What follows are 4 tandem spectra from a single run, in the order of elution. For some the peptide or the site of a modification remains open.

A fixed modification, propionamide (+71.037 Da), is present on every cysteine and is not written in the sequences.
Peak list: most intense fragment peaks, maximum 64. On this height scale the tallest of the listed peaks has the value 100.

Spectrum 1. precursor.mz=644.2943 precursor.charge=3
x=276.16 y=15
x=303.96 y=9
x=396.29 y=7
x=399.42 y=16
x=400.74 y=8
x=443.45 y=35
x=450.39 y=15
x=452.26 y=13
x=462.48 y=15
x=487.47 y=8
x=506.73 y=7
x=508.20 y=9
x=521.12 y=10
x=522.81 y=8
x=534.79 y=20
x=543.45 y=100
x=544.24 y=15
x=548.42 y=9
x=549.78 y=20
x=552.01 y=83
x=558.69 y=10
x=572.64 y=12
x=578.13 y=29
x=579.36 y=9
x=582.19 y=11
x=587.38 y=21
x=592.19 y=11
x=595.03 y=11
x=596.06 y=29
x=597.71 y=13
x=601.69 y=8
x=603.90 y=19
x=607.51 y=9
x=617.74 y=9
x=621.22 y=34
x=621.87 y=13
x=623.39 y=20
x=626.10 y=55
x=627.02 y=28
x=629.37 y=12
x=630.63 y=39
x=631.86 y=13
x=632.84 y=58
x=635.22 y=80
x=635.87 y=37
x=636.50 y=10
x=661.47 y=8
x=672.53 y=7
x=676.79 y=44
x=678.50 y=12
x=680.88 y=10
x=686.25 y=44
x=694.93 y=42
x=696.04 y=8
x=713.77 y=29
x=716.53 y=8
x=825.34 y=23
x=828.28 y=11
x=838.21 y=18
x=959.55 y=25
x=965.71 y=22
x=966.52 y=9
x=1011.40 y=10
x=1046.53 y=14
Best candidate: [-17.0265]-QSLGHGQHGSGSGQSPSPSR - fair
Fragment ions:
b9^2	443.45
y5	543.45
b13^2	587.38
y13^2	621.22
y6	630.63
b15^2	694.93
y15^2	713.77
y10	959.55
y11	1046.53

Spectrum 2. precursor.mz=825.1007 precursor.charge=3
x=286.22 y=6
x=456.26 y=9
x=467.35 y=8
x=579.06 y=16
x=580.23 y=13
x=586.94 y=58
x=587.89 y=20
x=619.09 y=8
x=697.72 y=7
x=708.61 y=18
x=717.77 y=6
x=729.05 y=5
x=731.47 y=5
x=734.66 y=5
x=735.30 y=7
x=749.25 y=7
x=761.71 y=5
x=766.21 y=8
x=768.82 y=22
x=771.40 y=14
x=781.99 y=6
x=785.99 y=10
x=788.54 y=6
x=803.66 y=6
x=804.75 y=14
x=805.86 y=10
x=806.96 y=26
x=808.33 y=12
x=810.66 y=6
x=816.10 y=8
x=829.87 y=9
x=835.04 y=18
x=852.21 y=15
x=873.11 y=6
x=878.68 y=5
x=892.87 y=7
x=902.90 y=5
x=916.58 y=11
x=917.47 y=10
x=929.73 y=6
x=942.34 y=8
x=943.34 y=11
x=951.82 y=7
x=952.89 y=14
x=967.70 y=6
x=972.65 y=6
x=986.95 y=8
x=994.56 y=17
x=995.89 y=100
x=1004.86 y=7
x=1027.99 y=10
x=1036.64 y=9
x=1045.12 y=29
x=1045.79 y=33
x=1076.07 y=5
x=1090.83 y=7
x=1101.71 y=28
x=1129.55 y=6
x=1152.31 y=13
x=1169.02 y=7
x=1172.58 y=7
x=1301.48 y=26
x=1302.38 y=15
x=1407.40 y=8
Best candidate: GITLVSASTLDKDLRDQVENGGGK - firm
Fragment ions:
a5	456.26
y11^2	586.94
y13^2	708.61
y14^2	766.21
y8-NH3	771.40
b15^2	785.99
y8	788.54
y16^2	873.11
y17^2	916.58
y19^2	995.89
y20^2	1045.12
y21^2	1101.71
y22^2	1152.31
y11	1172.58
b13	1301.48
b13 isotope	1302.38

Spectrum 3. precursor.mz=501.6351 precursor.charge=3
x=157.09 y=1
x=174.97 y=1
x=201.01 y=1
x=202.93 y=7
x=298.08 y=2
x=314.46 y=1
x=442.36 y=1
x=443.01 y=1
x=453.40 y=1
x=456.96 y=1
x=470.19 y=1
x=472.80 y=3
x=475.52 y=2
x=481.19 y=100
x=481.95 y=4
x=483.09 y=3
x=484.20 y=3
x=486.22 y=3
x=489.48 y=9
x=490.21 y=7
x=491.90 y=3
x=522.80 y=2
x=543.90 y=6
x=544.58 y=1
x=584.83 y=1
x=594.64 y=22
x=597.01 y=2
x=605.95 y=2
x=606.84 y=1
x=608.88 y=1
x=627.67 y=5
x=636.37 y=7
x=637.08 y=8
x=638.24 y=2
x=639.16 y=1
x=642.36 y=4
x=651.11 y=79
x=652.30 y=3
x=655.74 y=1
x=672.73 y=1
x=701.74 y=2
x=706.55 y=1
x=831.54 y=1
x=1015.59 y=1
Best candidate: TTLTAAITTVLNKR - firm
Fragment ions:
b2	202.93
y8^2	472.80
y11^2	594.64
y12^2	651.11

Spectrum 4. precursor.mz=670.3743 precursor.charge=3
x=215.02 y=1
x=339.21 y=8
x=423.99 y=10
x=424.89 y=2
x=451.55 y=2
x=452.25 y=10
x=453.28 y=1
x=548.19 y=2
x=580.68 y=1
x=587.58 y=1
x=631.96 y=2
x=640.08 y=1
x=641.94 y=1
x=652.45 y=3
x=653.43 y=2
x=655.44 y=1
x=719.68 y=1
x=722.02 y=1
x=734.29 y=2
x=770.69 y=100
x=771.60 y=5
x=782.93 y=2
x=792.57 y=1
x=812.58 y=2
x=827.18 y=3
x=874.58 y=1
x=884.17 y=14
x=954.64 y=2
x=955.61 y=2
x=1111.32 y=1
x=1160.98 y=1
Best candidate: ELNIPVALMLDTKGPEIR - good
Fragment ions:
b3-H2O	339.21
b4-H2O	452.25
b4-H2O isotope	453.28
b10^2	548.19
y14^2	770.69
y15^2	827.18
y16^2	884.17

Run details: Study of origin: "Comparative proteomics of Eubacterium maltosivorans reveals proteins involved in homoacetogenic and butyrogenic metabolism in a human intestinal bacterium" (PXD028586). Organism: Eubacterium maltosivorans. Experimental condition: material: cells; time: late exponential phase. Peptides were generated by digestion with trypsin. The spectra come from LTQ Orbitrap, and fragmentation was by CID. Low-resolution MS/MS; allow 0.5 m/z on fragment masses.